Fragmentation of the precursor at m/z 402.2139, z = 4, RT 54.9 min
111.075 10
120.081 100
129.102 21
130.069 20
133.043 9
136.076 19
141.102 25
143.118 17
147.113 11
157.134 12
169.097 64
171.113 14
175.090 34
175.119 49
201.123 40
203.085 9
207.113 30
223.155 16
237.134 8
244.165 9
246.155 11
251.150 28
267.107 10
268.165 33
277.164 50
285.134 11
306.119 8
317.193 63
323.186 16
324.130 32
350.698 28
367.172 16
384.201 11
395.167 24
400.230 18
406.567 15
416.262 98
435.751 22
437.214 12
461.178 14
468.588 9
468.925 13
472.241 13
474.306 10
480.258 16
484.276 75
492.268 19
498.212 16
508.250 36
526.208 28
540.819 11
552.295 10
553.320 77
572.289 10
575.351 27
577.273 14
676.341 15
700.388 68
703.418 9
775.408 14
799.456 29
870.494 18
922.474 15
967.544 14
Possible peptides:
- MAGEHLPAVFHVAAR, 0.99
Mods: none
Chemical formula: C72H112N22O18S
Explained intensity: 76%
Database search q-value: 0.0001
Protein's organism: Giardia intestinalis
Stretches of unproven order: G3-E4
Explained peaks: imm F (120.08); internal PA-CO (141.10); internal AV-CO (143.12); internal PA (169.10); internal AV (171.11); a2 (175.09); y1 (175.12); b2 (203.09); internal HL-CO (223.16); internal HV (237.13); y2 (246.16); internal HL (251.15); internal EH (267.11); internal PAV (268.17); y5++ (277.16); internal FH (285.13); internal GEH-H2O (306.12); y3 (317.19); y9+++ (323.19); internal GEH (324.13); y6++ (350.70); internal VFH (384.20); internal AGEH (395.17); y7++ (400.23); y11+++ (406.57); y4 (416.26); y8++ (435.75); internal GEHL (437.21); y13+++ (468.59); y13+++ iso1 (468.93); y9++ (484.28); y14+++ (492.27); a5 (498.21); b5 (526.21); y10++ (540.82); internal PAVFH (552.30); y5 (553.32); y6 (700.39); y7 (799.46); y8 (870.49); y9 (967.54)

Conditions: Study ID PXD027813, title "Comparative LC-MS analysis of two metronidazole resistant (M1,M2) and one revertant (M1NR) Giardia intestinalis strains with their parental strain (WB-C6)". The biological source of the sample is Giardia lamblia ATCC 50803. Sample conditions: material: trophozoite cells; medium: TYI-S-33; strain: WB-C6; genotype: parental, metronidazole sensitive. The digest was prepared with trypsin. Mass spectrometer Q Exactive Plus, fragmentation HCD.